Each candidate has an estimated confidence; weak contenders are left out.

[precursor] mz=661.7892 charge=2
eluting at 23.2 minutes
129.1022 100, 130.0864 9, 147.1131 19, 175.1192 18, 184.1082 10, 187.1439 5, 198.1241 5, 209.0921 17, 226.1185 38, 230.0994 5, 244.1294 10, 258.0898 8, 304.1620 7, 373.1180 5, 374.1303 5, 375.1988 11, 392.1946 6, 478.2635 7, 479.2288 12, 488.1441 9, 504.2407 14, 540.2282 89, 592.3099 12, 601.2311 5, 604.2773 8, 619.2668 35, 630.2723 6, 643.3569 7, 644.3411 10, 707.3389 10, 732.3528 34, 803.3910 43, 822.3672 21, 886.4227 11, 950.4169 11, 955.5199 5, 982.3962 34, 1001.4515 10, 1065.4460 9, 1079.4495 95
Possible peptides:
#1 DKPC[Carbamidomethyl]DDLSGGMK [99%]
Modifications: carbamidomethylation on C4 | Theoretical neutral mass: 1321.5642 Da | Precursor error: -0.3 ppm | Explained intensity: 63%
Identified fragments:
m/z 129.1022: y1-H2O
m/z 1079.4495: y10
m/z 540.2282: y10^2
m/z 226.1185: b2-H2O
m/z 982.3962: y9
m/z 822.3672: y8
m/z 147.1131: y1
m/z 479.2288: y5
m/z 592.3099: y6
m/z 244.1294: b2
m/z 707.3389: y7
m/z 130.0864: y1-NH3
m/z 488.1441: int PC[Carbamidomethyl]DD
m/z 258.0898: int PC[Carbamidomethyl]
m/z 604.2773: y11^2
m/z 392.1946: y4
m/z 373.1180: int PC[Carbamidomethyl]D
m/z 601.2311: int PC[Carbamidomethyl]DDL
Apparently also in the isolation window: GSNDM[Oxidation]ALDEAER, 2+, precursor 662.28. Ions: y1 175.1192, y2 304.1620, b4 374.1303, y3 375.1988, y4 504.2407, y5 619.2668, y6 732.3528, y7 803.3910, y9 1065.4460

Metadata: Experimental condition: organism: Metallosphaera javensis; material: whole cells; treatment: none (host monoculture). Protease used: trypsin. Acquisition details: instrument Orbitrap Exploris 480, fragmentation HCD.